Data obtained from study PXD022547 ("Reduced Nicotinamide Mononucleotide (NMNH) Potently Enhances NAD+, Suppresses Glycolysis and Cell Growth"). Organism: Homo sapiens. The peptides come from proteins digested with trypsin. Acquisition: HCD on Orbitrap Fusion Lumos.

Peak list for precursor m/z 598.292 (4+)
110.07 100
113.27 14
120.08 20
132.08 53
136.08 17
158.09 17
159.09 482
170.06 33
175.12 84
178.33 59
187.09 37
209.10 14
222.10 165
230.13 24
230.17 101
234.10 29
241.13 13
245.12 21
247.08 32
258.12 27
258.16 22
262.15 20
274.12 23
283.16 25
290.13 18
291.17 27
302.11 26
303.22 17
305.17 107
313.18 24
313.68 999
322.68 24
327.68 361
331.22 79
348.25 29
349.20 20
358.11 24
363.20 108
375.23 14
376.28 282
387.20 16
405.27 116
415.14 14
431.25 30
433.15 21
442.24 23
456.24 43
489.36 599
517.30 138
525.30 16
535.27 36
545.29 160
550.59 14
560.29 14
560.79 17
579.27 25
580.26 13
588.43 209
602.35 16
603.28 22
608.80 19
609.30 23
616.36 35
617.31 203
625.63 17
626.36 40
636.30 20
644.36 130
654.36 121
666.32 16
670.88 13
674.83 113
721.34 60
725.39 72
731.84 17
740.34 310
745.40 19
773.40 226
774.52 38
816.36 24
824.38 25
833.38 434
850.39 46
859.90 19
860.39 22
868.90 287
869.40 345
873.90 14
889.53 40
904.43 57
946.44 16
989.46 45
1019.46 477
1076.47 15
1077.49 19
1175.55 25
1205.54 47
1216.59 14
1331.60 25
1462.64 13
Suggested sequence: [+229.1629]-TWHAWMDNIREWC[+57.0215]ISR
Certainty: 0.99
Modified residues: a TMT 6/10/11-plex tag on the N-terminus and carbamidomethylation on C13; Elemental formula: C104[13C]4H157N30[15N]O27S2; Share of listed intensity explained: 46%; Backbone bonds with an ion: 14 of 15; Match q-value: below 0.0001; Protein: Valine--tRNA ligase (VARS1, P26640); Position in protein: 708-723; Precursor neutral mass: 2389.139 Da
Marked peaks:
110.07 imm. H
158.09 y1-NH3+
159.09 imm. W
175.12 y1+
209.10 internal HA
230.13 internal AW-CO
230.17 intact tag
245.12 y2-NH3+
247.08 internal MD
258.12 internal AW
262.15 y2+
303.22 a1+
327.68 b3++
331.22 b1+
363.20 b4++
375.23 y3+
433.15 internal WMD
456.24 b5++
517.30 b2+
535.27 y4+
560.29 y8++
579.27 b7++
608.80 y9-NH3++
609.30 y9-NH3++ iso1
617.31 y9++
626.36 a3+
636.30 b8++
654.36 b3+
666.32 y10-NH3++
674.83 y10++
721.34 y5+
725.39 b4+
740.34 y11++
824.38 y12-H2O++
833.38 y12++
850.39 y6+
859.90 y13-H2O++
860.39 y13-NH3++
868.90 y13++
869.40 y13++ iso1
989.46 y7-NH3+
1216.59 y9-NH3+
Probable co-eluting peptide: [+229.1629]-SNNVEMDWVLK[+229.1629], 3+, precursor 598.33. Ions: y1+ 376.28, b2+ 431.25, y2+ 489.36, b3+ 545.29, y3+ 588.43, b4+ 644.36, b5+ 773.40, y5+ 889.53, b6+ 904.43, b7+ 1019.46, b8+ 1205.54